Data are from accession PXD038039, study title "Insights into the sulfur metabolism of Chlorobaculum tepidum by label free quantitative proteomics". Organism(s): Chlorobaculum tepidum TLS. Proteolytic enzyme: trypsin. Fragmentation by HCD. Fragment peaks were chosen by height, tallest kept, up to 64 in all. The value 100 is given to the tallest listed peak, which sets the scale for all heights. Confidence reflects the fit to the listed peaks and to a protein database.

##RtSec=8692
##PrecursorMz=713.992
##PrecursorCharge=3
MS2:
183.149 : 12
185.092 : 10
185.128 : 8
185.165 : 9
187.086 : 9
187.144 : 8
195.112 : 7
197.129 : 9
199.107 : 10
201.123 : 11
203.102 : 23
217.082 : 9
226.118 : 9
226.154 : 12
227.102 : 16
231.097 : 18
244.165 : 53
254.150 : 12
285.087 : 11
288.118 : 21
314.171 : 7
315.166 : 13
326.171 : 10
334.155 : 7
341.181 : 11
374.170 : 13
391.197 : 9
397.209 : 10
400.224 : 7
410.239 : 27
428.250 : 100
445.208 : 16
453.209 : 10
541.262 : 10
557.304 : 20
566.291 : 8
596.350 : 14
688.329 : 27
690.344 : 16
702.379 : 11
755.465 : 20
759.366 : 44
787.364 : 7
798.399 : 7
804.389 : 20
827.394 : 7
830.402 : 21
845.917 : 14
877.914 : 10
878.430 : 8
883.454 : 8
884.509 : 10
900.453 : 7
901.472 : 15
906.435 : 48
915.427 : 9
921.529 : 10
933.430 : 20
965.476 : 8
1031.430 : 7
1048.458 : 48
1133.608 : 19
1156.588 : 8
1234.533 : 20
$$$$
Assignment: KDAPEFAFWDENFDPSPK
Confidence: 0.99
Formula: C100H134N22O31 | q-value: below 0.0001 | Source protein: Alpha-amylase family protein (CT0977, Q8KDR8) | Protein positions: 345-362 | Protein's organism: Chlorobaculum tepidum
Identified fragments:
185.092 → int. PS
226.118 → b2-18
226.154 → y2-18
227.102 → b2-17
244.165 → y2
314.171 → y3-17
315.166 → b3
334.155 → int. FW
374.170 → int. PEF
410.239 → y4-18
428.250 → y4
445.208 → b8-17^2
541.262 → b5
688.329 → b6
690.344 → y6
759.366 → b7
787.364 → y7-17
804.389 → y7
906.435 → b8
915.427 → y8-18
933.430 → y8
1031.430 → y9-17
1048.458 → y9
1234.533 → y10